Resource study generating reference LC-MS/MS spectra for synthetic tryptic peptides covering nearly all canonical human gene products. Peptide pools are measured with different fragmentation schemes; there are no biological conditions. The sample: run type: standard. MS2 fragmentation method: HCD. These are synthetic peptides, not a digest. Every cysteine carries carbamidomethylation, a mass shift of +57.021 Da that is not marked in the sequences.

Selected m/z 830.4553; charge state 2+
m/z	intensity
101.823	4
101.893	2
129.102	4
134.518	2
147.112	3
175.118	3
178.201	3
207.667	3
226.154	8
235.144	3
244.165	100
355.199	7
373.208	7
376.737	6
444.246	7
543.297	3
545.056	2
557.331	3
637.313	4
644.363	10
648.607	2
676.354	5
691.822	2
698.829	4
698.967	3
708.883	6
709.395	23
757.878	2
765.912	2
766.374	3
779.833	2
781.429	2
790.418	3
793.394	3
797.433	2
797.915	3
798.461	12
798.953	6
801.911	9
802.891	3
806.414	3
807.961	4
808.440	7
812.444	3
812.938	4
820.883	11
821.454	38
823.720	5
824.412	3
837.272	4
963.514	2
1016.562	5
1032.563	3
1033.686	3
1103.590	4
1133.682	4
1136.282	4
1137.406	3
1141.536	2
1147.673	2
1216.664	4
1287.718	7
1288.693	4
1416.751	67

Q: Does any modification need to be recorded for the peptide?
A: No modification to report.

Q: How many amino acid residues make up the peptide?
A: It contains 14 residues.

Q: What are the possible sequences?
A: LENYRNLLSLAEPK 0.99

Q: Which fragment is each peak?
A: 244.17 is y2, 1416.75 is b12, 821.45 is precursor-H2O(2+), 709.40 is y12(2+), 644.36 is y6, 226.15 is y2-H2O, 444.25 is y4, 1287.72 is b11, 355.20 is y3-H2O, 373.21 is y3, 708.88 is b12(2+), 676.35 is b5, 1016.56 is b8, 129.10 is y1-H2O, 1103.59 is b9, 1216.66 is b10, 147.11 is y1, 557.33 is y5, 543.30 is b9-H2O(2+)

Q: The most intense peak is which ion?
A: m/z 244.165: y2, the last 2 residues (PK), charge 1+.